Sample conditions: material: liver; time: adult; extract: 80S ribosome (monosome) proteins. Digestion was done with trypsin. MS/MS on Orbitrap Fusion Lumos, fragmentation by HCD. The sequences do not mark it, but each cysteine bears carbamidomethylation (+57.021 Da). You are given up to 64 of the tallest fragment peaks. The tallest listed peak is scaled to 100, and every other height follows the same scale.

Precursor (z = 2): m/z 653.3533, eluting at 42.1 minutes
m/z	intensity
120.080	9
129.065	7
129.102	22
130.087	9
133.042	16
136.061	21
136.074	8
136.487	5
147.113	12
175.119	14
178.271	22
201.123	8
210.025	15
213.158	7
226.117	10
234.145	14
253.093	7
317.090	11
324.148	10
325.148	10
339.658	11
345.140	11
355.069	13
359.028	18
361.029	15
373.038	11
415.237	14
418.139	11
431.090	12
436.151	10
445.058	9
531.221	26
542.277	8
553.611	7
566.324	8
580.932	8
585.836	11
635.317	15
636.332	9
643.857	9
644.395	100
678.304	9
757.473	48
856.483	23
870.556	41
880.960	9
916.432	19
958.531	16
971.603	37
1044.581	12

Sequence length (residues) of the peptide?
It has 11 residues.

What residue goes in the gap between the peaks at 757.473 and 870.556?
The gap is 113.083, which matches leucine or isoleucine (L/I), residue mass 113.084.

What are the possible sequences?
SSCTIIPLMKR 0.99

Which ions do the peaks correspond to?
C(cam) immonium at 133.04 | y1 at 175.12 | b3-H2O at 317.09 | b4-H2O at 418.14 | b4 at 436.15 | b5-H2O at 531.22 | y9 2+ at 566.32 | y5 at 644.40 | y6 at 757.47 | y7 at 870.56 | y8 at 971.60